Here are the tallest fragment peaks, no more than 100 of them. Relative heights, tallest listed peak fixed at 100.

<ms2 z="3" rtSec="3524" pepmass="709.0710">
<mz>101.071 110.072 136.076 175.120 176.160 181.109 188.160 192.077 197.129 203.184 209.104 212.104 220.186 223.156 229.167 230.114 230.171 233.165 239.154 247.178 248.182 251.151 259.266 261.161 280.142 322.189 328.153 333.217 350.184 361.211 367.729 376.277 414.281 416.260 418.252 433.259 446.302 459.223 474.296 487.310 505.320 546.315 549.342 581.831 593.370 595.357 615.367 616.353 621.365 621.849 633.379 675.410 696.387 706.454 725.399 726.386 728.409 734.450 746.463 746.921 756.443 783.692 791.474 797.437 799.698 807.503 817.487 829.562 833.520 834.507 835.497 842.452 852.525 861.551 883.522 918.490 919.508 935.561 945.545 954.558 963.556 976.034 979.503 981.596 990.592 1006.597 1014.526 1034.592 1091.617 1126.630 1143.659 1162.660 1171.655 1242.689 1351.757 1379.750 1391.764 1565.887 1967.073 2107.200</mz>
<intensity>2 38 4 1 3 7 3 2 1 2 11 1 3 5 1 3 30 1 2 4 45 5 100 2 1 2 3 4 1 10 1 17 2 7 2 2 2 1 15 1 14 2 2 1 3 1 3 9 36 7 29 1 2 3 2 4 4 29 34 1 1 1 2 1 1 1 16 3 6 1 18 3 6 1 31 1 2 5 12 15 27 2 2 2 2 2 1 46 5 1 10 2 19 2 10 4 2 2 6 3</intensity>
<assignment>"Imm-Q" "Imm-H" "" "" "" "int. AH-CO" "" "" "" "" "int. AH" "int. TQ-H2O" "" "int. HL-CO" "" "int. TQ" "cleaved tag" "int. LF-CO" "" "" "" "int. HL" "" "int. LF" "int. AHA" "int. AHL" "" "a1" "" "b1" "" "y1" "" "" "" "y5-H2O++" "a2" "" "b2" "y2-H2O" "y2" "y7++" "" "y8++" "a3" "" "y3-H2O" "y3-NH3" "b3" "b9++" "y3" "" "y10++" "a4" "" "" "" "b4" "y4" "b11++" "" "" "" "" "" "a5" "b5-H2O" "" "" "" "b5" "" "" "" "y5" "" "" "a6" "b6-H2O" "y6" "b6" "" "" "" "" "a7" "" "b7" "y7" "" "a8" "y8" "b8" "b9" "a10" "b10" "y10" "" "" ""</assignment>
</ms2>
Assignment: [TMT6plex]-MLFITQAHAHLQEK[TMT6plex], 0.99
Formula: C91[13C]8H159N23[15N]2O24S | Monoisotopic mass: 2124.1920 Da | Intensity explained: 69% | Cleavages seen: 13 of 13 | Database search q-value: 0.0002 | Protein match: Spore coat protein S (cotS, P46914) | Organism: Bacillus subtilis | Observed mass: 2124.191 Da | Order not fixed by the main ion series: none

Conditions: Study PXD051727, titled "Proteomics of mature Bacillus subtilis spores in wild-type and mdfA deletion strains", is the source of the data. Taxon: Bacillus subtilis PY79. Peptides were produced with trypsin as the protease. Instrument used: Orbitrap Fusion.